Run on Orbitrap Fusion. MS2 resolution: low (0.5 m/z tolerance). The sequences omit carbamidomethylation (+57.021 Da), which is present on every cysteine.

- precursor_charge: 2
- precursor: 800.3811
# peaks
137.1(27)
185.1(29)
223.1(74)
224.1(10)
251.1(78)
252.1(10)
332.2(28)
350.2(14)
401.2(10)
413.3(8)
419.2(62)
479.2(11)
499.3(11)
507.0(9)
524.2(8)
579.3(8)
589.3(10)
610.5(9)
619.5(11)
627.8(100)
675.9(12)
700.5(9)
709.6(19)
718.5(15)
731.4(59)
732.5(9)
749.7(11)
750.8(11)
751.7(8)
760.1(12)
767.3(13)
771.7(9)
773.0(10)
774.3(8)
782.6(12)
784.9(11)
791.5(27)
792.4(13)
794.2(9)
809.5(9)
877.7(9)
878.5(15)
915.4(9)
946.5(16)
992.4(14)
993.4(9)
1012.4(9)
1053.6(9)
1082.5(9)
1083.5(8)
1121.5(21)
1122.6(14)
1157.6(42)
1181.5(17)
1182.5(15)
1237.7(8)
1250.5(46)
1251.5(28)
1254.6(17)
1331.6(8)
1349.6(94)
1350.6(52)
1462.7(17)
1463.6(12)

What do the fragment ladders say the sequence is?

The uncharged mass of the precursor at m/z 800.3811 (2+) is 1598.748 Da.

y series, C-terminal end first, starting from the mass of water plus a proton (19.018):
y? 185.1: +166.1 = a gap that this step does not resolve
y? 419.2: +234.1 = a gap that may be A + Y, or F + S, or H + P, or M(+15.99) + S (this step gives no order)
y? 589.3: +170.1 = a gap that may be A + V, or G + L/I (this step gives no order)
y? 718.5: +129.2 = E
y? 878.5: +160.0 = C(+57.02)
y? 992.4: +113.9 = N
y? 1121.5: +129.1 = E
y? 1250.5: +129.0 = E
y? 1349.6: +99.1 = V
y? 1462.7: +113.1 = L/I
From the end of the y ladder to the whole peptide (MH+): 137.1 = H

Beginning at a proton (1.007), read the b ions from the N-terminus:
b2 251.1: +250.1 = a gap that may be H + L/I, or S + Y (this step gives no order)
b3 350.2: +99.1 = V
b4 479.2: +129.0 = E
b? 1082.5: +603.3 = a gap that this step does not resolve
b? 1181.5: +99.0 = V
Last b ion to whole peptide (MH+, less water): 400.2 = a gap that this step does not resolve

Given the precursor mass, the b ion at 1082.5 and the y ion at 589.3 break bonds that are 71.0 apart: A

From these steps alone: HLVEENCEAV<gap 234.1><gap 166.1>. Any L could be I.

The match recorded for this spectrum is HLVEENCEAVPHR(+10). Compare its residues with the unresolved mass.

234.1: PH, 234.112 by calculation
166.1: R(+10), 166.109 by calculation
Peptide mass: 1598.750 Da (calculated).

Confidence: 0.99
Assigned peaks: y1 = 185.1, a2 = 223.1, b2 = 251.1, b3-H2O = 332.2, b3 = 350.2, y3-H2O = 401.2, y3 = 419.2, b4 = 479.2, y5 = 589.3, y6 = 718.5, precursor-H2O 2+ = 791.5, y7 = 878.5, y8 = 992.4, b9 = 1082.5, y9 = 1121.5, y9 13C = 1122.6, b10 = 1181.5, b10 13C = 1182.5, y10 = 1250.5, y10 13C = 1251.5, y11-H2O = 1331.6, y11 = 1349.6, y11 13C = 1350.6, y12 = 1462.7, y12 13C = 1463.6